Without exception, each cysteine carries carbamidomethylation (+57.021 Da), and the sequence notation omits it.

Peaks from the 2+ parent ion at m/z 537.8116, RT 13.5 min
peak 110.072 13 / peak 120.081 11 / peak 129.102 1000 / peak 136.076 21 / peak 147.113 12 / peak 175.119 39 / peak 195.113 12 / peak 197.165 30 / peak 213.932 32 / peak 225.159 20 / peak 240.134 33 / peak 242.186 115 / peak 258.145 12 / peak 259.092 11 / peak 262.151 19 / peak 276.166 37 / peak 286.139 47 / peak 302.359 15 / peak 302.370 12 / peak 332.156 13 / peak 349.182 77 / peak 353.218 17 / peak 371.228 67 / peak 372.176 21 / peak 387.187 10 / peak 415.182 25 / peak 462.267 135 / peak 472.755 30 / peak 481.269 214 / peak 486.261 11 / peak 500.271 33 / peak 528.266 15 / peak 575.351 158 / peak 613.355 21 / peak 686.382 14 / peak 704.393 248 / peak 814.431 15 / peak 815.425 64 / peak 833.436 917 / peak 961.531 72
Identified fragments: 175.119 -> y1 +R, 262.151 -> y2 +S, 349.182 -> y3 +S, 462.267 -> y4 +I, 575.351 -> y5 +I, 704.393 -> y6 +E, 833.436 -> y7 +E, 961.531 -> y8 +K, 481.269 -> y8 2+, 242.186 -> b2 +IK, 371.228 -> b3 +E, 500.271 -> b4 +E, 613.355 -> b5 +I, 332.156 -> y3-NH3, 686.382 -> y6-H2O, 815.425 -> y7-H2O, 472.755 -> y8-NH3 2+, 225.159 -> b2-NH3, 353.218 -> b3-H2O, 240.134 -> internal-KE-H2O, 258.145 -> internal-KE, 259.092 -> internal-EE, 372.176 -> internal-EEI, 387.187 -> internal-KEE
Candidates, best first:
1. IKEEIISSR [confident]
Elemental formula: C46H83N13O16
Bond coverage: 8 of 8
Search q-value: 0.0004
Observed mass: 1073.609 Da

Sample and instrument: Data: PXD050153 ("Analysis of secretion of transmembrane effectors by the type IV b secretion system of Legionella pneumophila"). The material is from Legionella pneumophila. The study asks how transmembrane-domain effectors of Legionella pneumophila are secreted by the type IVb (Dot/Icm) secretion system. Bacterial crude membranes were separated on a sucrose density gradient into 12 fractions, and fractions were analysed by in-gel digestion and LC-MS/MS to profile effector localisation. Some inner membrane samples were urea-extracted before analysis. Sucrose gradient membrane fractionation into 12 fractions, optional 8 M urea extraction, SDS-PAGE, in-gel trypsin/chymotrypsin digestion; Easy-nLC 1200 reversed phase 57 or 87 min gradient, Q Exactive HF data-dependent HCD. The proteins had been digested by trypsin. Ion dissociation was performed by HCD.